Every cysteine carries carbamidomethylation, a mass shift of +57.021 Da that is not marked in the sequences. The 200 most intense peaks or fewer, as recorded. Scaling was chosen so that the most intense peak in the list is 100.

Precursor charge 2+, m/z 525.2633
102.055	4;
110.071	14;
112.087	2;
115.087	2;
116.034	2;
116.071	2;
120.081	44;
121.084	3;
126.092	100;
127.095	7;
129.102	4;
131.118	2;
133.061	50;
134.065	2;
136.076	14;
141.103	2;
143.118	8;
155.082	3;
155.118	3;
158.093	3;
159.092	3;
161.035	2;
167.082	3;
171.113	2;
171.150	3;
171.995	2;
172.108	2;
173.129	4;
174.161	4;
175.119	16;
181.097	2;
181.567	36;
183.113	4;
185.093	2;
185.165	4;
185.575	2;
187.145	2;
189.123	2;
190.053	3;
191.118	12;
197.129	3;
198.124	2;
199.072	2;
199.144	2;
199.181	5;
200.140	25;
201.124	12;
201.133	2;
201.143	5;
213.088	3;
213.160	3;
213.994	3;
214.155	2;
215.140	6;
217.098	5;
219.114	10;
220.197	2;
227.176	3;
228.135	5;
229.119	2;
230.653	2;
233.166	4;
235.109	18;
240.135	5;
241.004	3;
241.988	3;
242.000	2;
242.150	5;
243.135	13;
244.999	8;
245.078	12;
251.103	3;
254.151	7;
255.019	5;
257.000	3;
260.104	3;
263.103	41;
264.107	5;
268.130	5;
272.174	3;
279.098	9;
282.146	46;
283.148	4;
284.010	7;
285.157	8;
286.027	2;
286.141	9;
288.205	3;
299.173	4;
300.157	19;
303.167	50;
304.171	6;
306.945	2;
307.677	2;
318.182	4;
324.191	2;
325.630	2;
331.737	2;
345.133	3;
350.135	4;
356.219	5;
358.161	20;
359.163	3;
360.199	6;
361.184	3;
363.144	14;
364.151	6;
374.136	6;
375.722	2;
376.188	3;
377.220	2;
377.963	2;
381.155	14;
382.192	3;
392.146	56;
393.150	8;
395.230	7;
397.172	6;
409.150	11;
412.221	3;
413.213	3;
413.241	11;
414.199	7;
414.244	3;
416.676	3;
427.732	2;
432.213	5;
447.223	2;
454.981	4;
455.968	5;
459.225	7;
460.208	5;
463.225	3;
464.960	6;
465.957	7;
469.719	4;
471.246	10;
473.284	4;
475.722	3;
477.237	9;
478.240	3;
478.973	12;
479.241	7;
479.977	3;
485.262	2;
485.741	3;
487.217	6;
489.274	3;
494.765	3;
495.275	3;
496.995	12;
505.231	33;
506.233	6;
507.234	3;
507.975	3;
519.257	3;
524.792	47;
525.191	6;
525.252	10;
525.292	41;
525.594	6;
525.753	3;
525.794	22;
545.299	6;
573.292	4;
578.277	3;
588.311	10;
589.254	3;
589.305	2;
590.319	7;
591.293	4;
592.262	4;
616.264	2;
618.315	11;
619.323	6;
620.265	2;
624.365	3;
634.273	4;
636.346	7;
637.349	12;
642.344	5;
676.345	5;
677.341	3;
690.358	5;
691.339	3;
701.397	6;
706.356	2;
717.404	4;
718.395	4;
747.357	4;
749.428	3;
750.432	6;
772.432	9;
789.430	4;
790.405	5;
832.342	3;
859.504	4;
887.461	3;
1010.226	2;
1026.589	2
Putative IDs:
1) FDELLEK[+42.0106]N (0.99)
Monoisotopic mass: 1048.5077 Da
Explained intensity: 39%
Neutral mass: 1048.512 Da
Termini: one end was not made by the enzyme
Assignments: 133.061 [y1], 303.167 [y2], 432.213 [y3], 545.299 [y4], 263.103 [b2], 392.146 [b3], 505.231 [b4], 618.315 [b5], 747.357 [b6], 116.034 [y1-NH3], 285.157 [y2-H2O], 286.141 [y2-NH3], 414.199 [y3-H2O], 374.136 [b3-H2O], 487.217 [b4-H2O], 235.109 [a2], 477.237 [a4], 590.319 [a5], 356.219 [int. ELL], 358.161 [int. DEL], 395.230 [int. LEK[+42.0106]-H2O], 413.241 [int. LEK[+42.0106]], 471.246 [int. DELL], 485.262 [int. ELLE], 102.055 [immonium E], 120.081 [immonium F], 126.092 [immonium K(ac)-NH3], 143.118 [immonium K(ac)], 121.084 [immonium F 13C], 127.095 [immonium K(ac)-NH3 13C], 134.065 [y1 13C], 264.107 [b2 13C], 304.171 [y2 13C], 359.163 [int. DEL 13C], 393.150 [b3 13C], 414.244 [int. LEK[+42.0106] 13C], 478.240 [a4 13C], 506.233 [b4 13C], 507.234 [b4 13C2], 619.323 [b5 13C]

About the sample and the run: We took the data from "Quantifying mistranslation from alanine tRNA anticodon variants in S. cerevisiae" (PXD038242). The sample comes from Saccharomyces cerevisiae. Conditions of this sample: material: cells; medium: medium lacking leucine and uracil. Peptides were generated by digestion with trypsin. Instrument = Orbitrap Eclipse; fragmentation = HCD.